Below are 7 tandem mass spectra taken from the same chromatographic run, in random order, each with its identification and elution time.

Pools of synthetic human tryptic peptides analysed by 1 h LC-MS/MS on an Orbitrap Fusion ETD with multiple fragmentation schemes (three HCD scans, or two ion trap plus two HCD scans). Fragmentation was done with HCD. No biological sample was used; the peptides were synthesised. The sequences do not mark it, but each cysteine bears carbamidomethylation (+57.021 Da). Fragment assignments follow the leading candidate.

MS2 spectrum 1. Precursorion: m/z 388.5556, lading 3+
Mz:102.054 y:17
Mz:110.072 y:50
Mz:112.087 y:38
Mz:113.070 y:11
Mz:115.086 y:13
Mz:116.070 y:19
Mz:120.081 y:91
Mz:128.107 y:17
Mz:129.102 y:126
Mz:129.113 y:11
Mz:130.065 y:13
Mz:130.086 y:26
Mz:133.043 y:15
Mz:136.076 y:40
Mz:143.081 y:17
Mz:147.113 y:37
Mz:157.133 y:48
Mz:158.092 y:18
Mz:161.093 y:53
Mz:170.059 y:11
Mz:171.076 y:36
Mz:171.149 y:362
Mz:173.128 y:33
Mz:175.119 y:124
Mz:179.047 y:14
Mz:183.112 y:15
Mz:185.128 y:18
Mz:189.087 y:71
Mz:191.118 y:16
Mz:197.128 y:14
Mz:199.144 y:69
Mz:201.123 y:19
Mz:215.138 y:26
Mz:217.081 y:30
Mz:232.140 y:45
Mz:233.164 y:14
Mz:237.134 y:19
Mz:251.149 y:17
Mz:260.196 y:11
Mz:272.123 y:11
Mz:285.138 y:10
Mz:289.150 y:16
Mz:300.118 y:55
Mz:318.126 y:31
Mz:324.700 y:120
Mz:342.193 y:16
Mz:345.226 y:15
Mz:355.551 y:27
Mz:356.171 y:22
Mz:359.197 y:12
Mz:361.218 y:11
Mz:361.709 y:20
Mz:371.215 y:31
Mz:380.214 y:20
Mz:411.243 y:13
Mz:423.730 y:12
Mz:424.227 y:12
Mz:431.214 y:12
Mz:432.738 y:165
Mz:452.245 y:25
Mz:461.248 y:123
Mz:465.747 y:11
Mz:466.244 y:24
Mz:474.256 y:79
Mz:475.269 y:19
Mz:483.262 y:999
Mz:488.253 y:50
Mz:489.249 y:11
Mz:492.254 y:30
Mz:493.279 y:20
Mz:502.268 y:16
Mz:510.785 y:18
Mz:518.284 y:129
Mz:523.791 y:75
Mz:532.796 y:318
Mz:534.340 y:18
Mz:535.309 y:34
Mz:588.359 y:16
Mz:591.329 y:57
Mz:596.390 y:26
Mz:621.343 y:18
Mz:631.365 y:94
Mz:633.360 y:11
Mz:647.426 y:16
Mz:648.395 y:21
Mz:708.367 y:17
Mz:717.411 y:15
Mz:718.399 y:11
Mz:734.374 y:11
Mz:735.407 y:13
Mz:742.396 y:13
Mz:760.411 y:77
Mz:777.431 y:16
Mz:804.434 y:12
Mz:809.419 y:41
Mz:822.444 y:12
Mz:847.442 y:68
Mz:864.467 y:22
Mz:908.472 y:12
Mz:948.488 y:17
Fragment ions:
102.05,immonium E
112.09,immonium R-NH3
120.08,immonium F
129.11,immonium R
158.09,y1-NH3
161.09,int TS-CO
171.08,int TS-H2O
171.15,a2
173.13,int VT-CO
175.12,y1
183.11,int VT-H2O
189.09,int TS
199.14,b2
201.12,int VT
217.08,int SE
232.14,y2
324.70,y5^2
371.22,y3-NH3
380.21,y6-H2O^2
423.73,y7-H2O^2
424.23,y7-NH3^2
431.21,int TSEI
432.74,y7^2
474.26,y8-H2O^2
483.26,y8^2
518.28,y4-NH3
523.79,y9-H2O^2
532.80,y9^2
535.31,y4
631.37,y5-NH3
648.40,y5
760.41,y6-NH3
777.43,y6
847.44,y7-NH3
864.47,y7
948.49,y8-NH3
Best hit: VVTSEIFRGR
Posterior probability: 99%
Retention time: 28.8 min

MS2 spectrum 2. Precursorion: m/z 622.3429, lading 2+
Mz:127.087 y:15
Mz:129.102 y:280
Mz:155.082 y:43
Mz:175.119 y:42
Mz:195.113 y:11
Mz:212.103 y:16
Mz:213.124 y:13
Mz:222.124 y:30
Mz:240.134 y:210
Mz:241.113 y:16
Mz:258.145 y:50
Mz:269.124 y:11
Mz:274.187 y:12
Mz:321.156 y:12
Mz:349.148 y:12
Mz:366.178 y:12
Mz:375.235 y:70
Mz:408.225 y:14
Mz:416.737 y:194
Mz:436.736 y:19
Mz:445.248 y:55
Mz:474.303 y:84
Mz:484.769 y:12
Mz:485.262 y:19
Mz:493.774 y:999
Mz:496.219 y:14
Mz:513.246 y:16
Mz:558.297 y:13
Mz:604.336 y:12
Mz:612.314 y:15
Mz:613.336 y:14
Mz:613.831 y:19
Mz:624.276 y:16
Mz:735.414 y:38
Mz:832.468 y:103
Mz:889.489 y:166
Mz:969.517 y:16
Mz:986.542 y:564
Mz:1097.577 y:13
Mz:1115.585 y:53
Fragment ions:
127.09,int PG-CO
155.08,int PG
175.12,y1
212.10,int PN
240.13,b2-H2O
258.15,b2
269.12,int GPN
274.19,y2
366.18,int PGPN
375.24,y3
408.23,y7-NH3^2
416.74,y7^2
436.74,y8-NH3^2
445.25,y8^2
474.30,y4
484.77,y9-H2O^2
485.26,y9-NH3^2
493.77,y9^2
513.25,int PGPNF
558.30,y10^2
612.31,int PGPNFV
613.34,precursor-H2O^2
613.83,precursor-NH3^2
735.41,y6
832.47,y7
889.49,y8
969.52,y9-NH3
986.54,y9
1097.58,y10-H2O
1115.59,y10
Best hit: KEPGPNFVTVR
Posterior probability: 99%
Retention time: 27.4 min

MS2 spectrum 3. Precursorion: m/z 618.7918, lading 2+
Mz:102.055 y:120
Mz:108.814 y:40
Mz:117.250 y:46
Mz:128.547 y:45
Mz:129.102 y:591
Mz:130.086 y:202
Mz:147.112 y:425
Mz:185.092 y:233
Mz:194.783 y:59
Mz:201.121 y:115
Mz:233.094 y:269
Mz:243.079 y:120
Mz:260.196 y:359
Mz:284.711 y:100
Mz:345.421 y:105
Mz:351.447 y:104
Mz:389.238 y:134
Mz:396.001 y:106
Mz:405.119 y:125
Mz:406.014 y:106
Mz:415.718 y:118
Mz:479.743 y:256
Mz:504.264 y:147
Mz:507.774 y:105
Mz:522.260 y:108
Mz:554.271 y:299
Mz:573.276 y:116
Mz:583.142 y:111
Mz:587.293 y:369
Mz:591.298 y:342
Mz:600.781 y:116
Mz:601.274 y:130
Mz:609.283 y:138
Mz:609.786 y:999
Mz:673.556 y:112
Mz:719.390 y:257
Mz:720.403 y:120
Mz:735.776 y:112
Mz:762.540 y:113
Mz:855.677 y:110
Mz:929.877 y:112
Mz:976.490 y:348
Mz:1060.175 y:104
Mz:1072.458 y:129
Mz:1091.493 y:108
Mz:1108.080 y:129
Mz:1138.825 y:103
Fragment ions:
102.06,a1
129.10,y1-H2O
130.09,y1-NH3
147.11,y1
233.09,a2
243.08,b2-H2O
260.20,y2
389.24,y3
415.72,y7-NH3^2
479.74,y8-H2O^2
504.26,y4
554.27,y9^2
591.30,y5
609.79,precursor-H2O^2
719.39,y6
976.49,y8
1072.46,b9-H2O
Best hit: EMEQKSDELK
Posterior probability: 99%
Retention time: 14.1 min

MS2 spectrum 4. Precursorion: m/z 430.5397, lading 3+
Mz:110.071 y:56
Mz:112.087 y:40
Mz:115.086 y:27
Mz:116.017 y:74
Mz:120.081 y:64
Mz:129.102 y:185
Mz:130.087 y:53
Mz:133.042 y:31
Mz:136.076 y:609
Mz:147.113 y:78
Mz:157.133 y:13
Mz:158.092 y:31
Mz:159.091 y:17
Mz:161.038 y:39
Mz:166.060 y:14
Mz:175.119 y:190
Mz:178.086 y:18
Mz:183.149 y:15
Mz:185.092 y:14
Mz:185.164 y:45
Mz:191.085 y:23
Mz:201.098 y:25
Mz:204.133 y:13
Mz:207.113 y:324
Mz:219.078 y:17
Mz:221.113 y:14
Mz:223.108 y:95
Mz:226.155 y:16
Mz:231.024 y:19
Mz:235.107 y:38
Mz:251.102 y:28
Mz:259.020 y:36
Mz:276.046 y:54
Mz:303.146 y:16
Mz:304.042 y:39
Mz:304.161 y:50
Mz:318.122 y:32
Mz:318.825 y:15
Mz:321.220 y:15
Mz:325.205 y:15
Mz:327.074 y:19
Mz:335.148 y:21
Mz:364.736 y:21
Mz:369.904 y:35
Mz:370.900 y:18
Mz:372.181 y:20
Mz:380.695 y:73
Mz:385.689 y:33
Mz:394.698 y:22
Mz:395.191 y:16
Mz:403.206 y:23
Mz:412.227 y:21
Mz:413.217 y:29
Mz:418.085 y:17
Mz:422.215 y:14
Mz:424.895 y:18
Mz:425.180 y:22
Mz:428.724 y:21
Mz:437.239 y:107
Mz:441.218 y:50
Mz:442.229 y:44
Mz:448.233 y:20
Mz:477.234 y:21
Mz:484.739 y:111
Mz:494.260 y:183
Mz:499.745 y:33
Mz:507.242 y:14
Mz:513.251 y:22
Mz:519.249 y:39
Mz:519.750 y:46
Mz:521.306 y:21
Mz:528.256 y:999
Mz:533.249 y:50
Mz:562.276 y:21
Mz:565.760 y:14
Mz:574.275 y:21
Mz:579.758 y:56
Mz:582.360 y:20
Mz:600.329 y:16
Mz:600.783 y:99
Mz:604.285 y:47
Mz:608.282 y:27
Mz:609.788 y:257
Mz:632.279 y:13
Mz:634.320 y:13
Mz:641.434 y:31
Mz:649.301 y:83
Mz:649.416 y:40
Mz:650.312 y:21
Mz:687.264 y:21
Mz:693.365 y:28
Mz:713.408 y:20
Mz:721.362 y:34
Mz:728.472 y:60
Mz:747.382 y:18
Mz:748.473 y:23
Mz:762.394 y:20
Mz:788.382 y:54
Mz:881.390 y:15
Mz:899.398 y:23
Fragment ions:
112.09,immonium R-NH3
133.04,immonium C(cam)
136.08,immonium Y
158.09,y1-NH3
175.12,y1
207.11,a2
223.11,int YS-CO
235.11,b2
251.10,int YS
318.12,y2-NH3
335.15,y2
394.70,y6-NH3^2
403.21,y6^2
448.23,y3
484.74,y7^2
519.25,y8-H2O^2
519.75,y8-H2O^2+i
528.26,y8^2
562.28,y4
600.78,y9-H2O^2
609.79,y9^2
632.28,y5-NH3
649.30,y5
788.38,y6-NH3
Best hit: AYSYRSNLCR
Posterior probability: 99%
Retention time: 19.9 min

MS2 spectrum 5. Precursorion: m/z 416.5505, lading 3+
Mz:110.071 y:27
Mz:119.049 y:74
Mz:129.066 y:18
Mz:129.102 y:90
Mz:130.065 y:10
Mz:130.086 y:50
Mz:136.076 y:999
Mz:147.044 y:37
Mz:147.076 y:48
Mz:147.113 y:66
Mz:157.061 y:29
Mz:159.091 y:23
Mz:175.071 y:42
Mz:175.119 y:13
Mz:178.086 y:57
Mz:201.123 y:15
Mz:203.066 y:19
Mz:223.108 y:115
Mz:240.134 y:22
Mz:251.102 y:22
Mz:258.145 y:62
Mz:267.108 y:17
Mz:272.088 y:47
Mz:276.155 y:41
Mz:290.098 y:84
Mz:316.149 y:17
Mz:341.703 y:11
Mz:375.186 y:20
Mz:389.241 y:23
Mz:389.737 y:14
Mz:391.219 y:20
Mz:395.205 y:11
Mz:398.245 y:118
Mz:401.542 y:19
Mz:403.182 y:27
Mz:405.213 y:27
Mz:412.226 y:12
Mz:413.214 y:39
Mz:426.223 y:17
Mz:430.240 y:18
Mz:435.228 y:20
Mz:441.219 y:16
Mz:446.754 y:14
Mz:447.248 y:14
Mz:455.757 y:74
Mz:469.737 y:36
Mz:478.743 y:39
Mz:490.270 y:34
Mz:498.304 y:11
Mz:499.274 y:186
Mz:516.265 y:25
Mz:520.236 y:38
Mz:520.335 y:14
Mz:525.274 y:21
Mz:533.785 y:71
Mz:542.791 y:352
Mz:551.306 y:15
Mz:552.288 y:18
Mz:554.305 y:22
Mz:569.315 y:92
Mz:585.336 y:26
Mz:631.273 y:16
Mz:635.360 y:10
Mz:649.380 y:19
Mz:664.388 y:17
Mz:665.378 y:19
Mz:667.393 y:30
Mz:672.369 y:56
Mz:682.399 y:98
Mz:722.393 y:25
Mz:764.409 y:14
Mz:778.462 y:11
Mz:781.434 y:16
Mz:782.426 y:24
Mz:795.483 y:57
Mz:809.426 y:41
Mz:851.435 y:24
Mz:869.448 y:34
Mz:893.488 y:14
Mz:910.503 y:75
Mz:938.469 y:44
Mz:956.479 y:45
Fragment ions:
110.07,immonium H
129.10,y1-H2O
130.09,y1-NH3
136.08,immonium Y
147.08,int SS-CO
147.11,y1
157.06,int SS-H2O
175.07,int SS
203.07,int SD
223.11,a2
251.10,b2
258.15,y2-H2O
267.11,int HE
272.09,int SSD-H2O
276.16,y2
290.10,int SSD
316.15,int SDL
341.70,y5^2
389.24,y6-H2O^2
395.21,y3-H2O
398.25,y6^2
403.18,int SSDL
413.21,y3
446.75,y7-H2O^2
447.25,y7-NH3^2
455.76,y7^2
490.27,y8-H2O^2
498.30,int DLIR
499.27,y8^2
520.34,int LIRH
533.79,y9-H2O^2
542.79,y9^2
551.31,y4-H2O
552.29,y4-NH3
569.32,y4
664.39,y5-H2O
665.38,y5-NH3
682.40,y5
778.46,y6-NH3
795.48,y6
893.49,y7-NH3
910.50,y7
Best hit: YSSDLIRHEK
Posterior probability: 99%
Retention time: 17.9 min

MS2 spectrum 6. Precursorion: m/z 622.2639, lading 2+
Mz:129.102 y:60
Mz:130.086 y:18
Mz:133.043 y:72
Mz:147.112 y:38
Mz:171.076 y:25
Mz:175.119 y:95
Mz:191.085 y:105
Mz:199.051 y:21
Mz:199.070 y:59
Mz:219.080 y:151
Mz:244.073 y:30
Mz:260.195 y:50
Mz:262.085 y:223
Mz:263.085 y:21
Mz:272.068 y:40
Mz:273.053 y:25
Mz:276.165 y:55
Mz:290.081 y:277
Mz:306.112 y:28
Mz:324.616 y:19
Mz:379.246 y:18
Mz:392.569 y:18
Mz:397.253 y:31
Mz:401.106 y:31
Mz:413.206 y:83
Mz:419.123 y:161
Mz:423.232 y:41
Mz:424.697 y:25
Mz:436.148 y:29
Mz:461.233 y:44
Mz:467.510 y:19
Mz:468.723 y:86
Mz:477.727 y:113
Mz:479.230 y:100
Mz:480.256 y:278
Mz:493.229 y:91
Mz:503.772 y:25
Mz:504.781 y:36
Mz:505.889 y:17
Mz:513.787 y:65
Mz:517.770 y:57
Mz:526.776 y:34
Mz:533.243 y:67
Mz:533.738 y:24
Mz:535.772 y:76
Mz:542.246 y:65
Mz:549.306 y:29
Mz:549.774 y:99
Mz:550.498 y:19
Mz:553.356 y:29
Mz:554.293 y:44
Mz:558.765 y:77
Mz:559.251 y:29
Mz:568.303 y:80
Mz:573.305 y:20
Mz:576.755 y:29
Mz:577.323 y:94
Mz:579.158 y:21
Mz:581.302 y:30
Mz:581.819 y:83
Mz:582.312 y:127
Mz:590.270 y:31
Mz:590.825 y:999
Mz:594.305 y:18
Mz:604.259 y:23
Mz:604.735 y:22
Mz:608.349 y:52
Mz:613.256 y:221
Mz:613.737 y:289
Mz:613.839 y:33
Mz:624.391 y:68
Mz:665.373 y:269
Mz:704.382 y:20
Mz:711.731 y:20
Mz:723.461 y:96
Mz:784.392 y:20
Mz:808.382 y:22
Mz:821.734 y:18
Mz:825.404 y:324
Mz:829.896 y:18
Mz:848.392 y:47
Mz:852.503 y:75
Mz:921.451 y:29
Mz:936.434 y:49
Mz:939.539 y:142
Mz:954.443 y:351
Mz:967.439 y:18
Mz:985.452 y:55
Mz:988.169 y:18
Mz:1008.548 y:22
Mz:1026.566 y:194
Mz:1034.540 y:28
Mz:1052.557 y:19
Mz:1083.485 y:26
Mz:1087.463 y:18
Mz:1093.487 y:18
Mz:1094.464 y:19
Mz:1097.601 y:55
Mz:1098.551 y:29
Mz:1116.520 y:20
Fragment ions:
133.04,a1
175.12,y1
262.09,a2
272.07,b2-H2O
276.17,y2
290.08,b2
413.21,y7^2
419.12,b3
423.23,y3
468.72,y8-H2O^2
477.73,y8^2
480.26,y4
533.24,y9-H2O^2
533.74,y9-NH3^2
542.25,y9^2
579.16,b4
608.35,y5
613.26,precursor-H2O^2
665.37,y6
808.38,y7-NH3
825.40,y7
936.43,y8-H2O
954.44,y8
1083.49,y9
Best hit: CEECGKGFTR
Posterior probability: 99%
Retention time: 13.6 min

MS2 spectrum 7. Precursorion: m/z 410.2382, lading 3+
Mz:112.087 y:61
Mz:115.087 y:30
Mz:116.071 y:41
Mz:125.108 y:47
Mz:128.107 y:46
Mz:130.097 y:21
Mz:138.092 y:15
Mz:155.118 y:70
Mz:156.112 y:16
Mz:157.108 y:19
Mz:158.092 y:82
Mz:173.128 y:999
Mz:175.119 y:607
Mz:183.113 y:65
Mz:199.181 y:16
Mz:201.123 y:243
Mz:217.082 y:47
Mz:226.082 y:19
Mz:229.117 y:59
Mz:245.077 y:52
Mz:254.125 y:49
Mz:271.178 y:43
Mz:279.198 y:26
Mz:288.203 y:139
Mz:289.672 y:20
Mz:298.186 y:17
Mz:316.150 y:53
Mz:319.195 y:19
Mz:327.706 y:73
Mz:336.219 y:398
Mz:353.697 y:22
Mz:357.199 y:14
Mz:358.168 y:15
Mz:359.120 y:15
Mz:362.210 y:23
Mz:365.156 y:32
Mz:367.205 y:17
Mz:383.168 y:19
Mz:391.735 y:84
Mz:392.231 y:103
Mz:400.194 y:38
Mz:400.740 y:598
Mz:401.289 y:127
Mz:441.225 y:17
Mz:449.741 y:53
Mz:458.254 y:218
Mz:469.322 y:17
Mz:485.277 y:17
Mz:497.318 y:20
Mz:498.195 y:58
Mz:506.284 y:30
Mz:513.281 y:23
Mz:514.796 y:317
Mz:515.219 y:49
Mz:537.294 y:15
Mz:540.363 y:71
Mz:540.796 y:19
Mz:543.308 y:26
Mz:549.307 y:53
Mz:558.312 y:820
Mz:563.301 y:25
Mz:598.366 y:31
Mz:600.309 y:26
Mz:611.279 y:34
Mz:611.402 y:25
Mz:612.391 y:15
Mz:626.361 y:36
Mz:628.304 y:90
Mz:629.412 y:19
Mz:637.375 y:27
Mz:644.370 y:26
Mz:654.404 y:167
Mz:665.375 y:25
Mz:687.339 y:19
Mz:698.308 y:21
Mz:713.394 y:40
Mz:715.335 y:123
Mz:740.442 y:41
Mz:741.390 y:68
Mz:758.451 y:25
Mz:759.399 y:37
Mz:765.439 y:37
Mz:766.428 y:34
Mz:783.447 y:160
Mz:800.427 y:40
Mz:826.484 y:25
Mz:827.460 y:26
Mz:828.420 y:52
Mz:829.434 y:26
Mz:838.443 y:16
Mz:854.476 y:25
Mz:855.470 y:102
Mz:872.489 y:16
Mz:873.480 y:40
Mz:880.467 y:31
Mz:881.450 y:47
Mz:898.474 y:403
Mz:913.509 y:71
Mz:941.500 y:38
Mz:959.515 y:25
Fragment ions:
112.09,immonium R-NH3
157.11,y1-H2O
158.09,y1-NH3
173.13,a2
175.12,y1
183.11,b2-H2O
201.12,b2
217.08,int DE-CO
229.12,int LD
245.08,int DE
271.18,y2-NH3
279.20,y4^2
288.20,y2
316.15,int SLD
327.71,y5-NH3^2
336.22,y5^2
359.12,int DEN
391.74,y6-H2O^2
392.23,y6-NH3^2
400.19,int ENR
400.74,y6^2
401.29,y3
449.74,y7-NH3^2
458.25,y7^2
497.32,int NRII
506.28,y8-NH3^2
513.28,int ENRI
514.80,y8^2
515.22,int DENR
540.36,y4-NH3
549.31,y9-H2O^2
558.31,y9^2
654.40,y5-NH3
783.45,y6-NH3
800.43,a7
828.42,b7
898.47,y7-NH3
913.51,a8
941.50,b8
Best hit: LSLDENRIIR
Posterior probability: 99%
Retention time: 32.3 min